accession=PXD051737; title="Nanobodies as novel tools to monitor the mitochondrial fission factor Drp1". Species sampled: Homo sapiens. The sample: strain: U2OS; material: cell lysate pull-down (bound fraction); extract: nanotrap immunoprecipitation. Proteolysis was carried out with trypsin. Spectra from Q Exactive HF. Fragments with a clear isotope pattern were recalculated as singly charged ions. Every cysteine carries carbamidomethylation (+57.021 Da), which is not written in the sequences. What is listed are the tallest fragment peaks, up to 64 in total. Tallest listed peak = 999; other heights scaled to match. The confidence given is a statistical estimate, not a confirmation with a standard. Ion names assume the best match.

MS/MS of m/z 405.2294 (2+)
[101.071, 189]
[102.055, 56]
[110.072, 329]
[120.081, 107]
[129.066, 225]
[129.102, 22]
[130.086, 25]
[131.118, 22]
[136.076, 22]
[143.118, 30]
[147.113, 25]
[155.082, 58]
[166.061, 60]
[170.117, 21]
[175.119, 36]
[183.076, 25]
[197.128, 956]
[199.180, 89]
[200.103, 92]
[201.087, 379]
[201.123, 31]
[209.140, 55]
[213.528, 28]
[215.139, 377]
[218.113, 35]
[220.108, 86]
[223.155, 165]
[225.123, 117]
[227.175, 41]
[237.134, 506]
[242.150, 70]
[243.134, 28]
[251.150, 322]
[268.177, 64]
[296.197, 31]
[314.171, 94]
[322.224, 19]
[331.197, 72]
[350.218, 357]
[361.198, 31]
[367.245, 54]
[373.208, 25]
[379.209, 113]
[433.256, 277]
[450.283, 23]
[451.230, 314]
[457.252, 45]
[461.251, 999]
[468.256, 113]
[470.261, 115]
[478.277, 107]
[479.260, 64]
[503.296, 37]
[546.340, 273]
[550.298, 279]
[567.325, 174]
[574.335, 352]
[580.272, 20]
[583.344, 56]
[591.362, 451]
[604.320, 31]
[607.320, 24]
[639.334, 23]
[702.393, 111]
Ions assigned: 218.113 (y2); 331.197 (y3); 468.256 (y4); 567.325 (y5); 243.134 (b2); 479.260 (b4); 200.103 (y2-H2O); 201.087 (y2-NH3); 314.171 (y3-NH3); 451.230 (y4-NH3); 550.298 (y5-NH3); 225.123 (b2-H2O); 461.251 (b4-H2O); 574.335 (b5-H2O); 702.393 (b6-H2O); 102.055 (a1); 215.139 (a2); 209.140 (VH-CO internal); 223.155 (HI-CO internal); 237.134 (VH internal); 242.150 (IQ internal); 251.150 (HI internal); 350.218 (IVH internal); 379.209 (HIQ internal); 478.277 (VHIQ internal); 101.071 (Imm-Q); 110.072 (Imm-H)
Putative peptide: EIVHIQA
P(correct): 50%
Alternative assignments: EIVHLQA 50%